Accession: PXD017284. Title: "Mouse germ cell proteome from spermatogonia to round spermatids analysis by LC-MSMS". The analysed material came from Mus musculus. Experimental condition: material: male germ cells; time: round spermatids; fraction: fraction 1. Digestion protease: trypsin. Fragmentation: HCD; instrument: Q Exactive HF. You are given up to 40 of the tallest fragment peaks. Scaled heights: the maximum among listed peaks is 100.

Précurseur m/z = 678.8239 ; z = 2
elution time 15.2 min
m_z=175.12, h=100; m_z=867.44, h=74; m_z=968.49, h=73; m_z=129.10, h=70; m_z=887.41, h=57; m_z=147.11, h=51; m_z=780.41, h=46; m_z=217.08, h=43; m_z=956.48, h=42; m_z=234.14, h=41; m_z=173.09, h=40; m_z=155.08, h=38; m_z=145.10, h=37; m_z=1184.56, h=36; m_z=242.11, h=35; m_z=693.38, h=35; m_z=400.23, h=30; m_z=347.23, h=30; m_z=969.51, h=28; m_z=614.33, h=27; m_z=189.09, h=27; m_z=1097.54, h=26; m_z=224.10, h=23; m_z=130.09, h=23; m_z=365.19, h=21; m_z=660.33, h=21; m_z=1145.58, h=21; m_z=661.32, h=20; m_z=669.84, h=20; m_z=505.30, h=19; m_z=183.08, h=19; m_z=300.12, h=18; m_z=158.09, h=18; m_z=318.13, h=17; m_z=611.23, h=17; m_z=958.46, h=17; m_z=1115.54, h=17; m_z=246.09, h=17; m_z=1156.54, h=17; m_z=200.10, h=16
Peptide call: ATSETSSSTSASLK [confident]
Elemental formula: C53H93N15O26; Calculated mass: 1355.6416 Da; Precursor mass error: -6.2 ppm; Intensity explained: 56%; Backbone bonds with an ion: 9 of 13; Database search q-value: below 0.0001; From protein: Integrator complex subunit 12 (Ints12, Q9D168); Organism: Mus musculus; Stretches of unproven order: A1-T2, S8-T9, S10-A11, S12-L13
Ions assigned: 147.11 (y1) | 347.23 (y3) | 505.30 (y5) | 693.38 (y7) | 780.41 (y8) | 867.44 (y9) | 968.49 (y10) | 1097.54 (y11) | 1184.56 (y12) | 173.09 (b2) | 129.10 (y1-H2O) | 130.09 (y1-NH3) | 155.08 (b2-H2O) | 242.11 (b3-H2O) | 145.10 (a2) | 189.09 (internal TS) | 217.08 (internal SE) | 300.12 (internal TSE-H2O) | 318.13 (internal TSE)